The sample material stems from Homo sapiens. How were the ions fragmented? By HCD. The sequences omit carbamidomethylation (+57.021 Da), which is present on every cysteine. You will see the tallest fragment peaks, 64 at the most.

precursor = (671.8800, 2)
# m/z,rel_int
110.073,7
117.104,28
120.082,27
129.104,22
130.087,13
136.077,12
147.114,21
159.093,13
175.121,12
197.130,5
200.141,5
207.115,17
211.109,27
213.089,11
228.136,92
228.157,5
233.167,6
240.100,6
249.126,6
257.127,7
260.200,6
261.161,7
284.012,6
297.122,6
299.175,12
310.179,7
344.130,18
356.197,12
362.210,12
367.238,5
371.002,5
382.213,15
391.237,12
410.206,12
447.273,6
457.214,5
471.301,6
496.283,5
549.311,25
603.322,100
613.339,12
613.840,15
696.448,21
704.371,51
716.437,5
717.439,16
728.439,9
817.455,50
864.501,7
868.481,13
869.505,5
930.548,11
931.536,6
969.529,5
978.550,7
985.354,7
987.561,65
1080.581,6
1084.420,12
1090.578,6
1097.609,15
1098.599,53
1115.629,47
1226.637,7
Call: VQQGLLTPDMLK (confidence 99%)
Elemental formula: C59H103N15O18S; Monoisotopic mass: 1341.7326 Da; Organism: Homo sapiens; Neutral mass: 1341.745 Da; Stretches of unproven order: V1-Q2, P8-D9
Marked peaks: y_1 = 147.114; y_2 = 260.200; y_3 = 391.237; y_5 = 603.322; y_6 = 704.371; y_7 = 817.455; y_8 = 930.548; y_9 = 987.561; y_10 = 1115.629; b_2 = 228.136; b_3 = 356.197; y_1-H2O = 129.104; y_1-NH3 = 130.087; y_10-H2O = 1097.609; y_10-NH3 = 1098.599; y_10-H2O++ = 549.311; y_11-H2O++ = 613.339; b_2-NH3 = 211.109; a_2 = 200.141; int. PD = 213.089; int. QQ = 257.127; int. QGL = 299.175; int. PDM = 344.130; int. PDML = 457.214; y_11-H2O++ isotope = 613.840